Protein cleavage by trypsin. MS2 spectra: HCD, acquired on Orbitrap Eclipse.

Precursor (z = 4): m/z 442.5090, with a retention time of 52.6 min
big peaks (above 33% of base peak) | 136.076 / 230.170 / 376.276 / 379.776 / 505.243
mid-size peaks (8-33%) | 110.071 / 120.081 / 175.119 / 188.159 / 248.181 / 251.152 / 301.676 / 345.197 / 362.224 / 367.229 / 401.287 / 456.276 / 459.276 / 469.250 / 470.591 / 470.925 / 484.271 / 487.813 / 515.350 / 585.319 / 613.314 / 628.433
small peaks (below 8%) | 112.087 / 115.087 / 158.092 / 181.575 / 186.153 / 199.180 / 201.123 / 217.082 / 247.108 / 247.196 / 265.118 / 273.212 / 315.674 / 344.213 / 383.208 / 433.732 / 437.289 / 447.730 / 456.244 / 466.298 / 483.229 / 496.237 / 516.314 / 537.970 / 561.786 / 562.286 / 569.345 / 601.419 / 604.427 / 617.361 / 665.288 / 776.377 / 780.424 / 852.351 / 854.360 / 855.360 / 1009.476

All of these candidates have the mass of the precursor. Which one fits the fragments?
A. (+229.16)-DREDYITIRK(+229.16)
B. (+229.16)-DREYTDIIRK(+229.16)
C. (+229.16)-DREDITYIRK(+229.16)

B - (+229.16)-DREYTDIIRK(+229.16). The b and y ions that match come to 6 for A, 12 for B and 6 for C.

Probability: 0.99
Assignments:
Imm-R-NH3 112.087
Imm-Y 136.076
internal TD 217.082
whole tag 230.170
internal YT-H2O 247.108
b2++ 251.152
internal YT 265.118
b3++ 315.674
b1+ 345.197
y1+ 376.276
y4++ 379.776
y5++ 437.289
b5++ 447.730
b2-NH3+ 484.271
y6++ 487.813
b6-H2O++ 496.237
b6++ 505.243
y2-NH3+ 515.350
b7++ 561.786
b7++ isotope 562.286
y7++ 569.345
b3-NH3+ 613.314
y3-NH3+ 628.433
b4-NH3+ 776.377
b6+ 1009.476